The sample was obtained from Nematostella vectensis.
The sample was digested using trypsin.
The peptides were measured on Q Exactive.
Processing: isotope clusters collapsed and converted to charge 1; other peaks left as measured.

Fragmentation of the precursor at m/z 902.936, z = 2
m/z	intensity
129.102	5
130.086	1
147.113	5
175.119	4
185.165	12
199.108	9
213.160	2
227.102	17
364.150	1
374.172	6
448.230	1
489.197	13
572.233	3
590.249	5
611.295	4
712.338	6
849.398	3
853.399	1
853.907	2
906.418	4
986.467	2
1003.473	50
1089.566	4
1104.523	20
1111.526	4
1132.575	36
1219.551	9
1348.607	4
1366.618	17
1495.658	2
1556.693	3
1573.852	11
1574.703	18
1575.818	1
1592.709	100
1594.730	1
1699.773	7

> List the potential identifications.
VIPEFDTPGHTYSWR (99%)

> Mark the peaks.
| m/z | ion |
|---|---|
| 175.119 | y1 |
| 448.230 | y3 |
| 611.295 | y4 |
| 712.338 | y5 |
| 849.398 | y6 |
| 906.418 | y7 |
| 1003.473 | y8 |
| 1104.523 | y9 |
| 1219.551 | y10 |
| 1366.618 | y11 |
| 1495.658 | y12 |
| 1592.709 | y13 |
| 853.399 | y14^2 |
| 213.160 | b2 |
| 1348.607 | y11-H2O |
| 1574.703 | y13-H2O |
| 185.165 | a2 |
| 199.108 | internal TP |
| 227.102 | internal PE |
| 364.150 | internal FDT |
| 374.172 | internal PEF |
| 489.197 | internal PEFD |
| 590.249 | internal PEFDT |
| 853.907 | y14^2 iso1 |

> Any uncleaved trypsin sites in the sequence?
None were missed.

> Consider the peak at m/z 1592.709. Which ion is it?
The ion observed at m/z 1592.709 is y13. It represents the last 13 residues (PEFDTPGHTYSWR), charge 1+.